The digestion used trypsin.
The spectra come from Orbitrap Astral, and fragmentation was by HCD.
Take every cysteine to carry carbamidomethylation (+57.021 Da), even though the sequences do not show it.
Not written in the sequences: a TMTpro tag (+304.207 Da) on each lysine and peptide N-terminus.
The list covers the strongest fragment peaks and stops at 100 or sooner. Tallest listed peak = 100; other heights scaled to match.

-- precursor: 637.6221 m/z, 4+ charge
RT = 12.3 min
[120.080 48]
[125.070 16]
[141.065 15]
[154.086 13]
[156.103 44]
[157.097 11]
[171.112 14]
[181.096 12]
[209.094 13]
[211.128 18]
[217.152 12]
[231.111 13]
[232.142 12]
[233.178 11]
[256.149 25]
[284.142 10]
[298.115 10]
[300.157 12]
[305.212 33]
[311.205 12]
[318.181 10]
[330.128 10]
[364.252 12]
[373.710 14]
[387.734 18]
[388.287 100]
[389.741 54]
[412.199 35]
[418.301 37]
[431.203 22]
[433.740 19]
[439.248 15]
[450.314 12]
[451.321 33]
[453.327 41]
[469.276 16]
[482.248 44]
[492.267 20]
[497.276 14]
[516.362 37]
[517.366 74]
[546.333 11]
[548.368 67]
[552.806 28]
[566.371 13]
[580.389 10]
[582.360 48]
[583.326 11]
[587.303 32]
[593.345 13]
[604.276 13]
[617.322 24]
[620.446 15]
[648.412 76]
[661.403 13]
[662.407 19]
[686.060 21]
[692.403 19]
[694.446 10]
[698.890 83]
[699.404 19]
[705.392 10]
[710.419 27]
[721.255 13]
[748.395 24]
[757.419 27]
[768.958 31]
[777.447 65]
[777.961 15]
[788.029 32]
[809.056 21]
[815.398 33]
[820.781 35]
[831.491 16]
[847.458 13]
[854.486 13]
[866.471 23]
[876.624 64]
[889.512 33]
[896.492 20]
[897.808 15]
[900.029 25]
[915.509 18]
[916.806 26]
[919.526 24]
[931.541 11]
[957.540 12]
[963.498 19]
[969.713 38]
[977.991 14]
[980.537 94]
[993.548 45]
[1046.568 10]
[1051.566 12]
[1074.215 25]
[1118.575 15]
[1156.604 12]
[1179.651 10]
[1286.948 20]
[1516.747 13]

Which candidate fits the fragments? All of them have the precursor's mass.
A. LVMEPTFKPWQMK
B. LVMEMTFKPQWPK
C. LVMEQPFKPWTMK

Answer: A

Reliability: confident
Assignments: {"b3": 648.41, "b2": 517.37, "b4": 777.45, "immonium F": 120.08, "y2": 582.36, "y5": 993.55, "b1": 418.30, "PWQ internal": 412.20, "y1": 451.32, "tag ion": 305.21, "b8-18(2+)": 768.96, "y3": 710.42, "b10(2+)": 919.53, "y4": 896.49, "y3-18": 692.40, "b8(2+)": 777.96, "y5(2+)": 497.28, "b6-18": 957.54}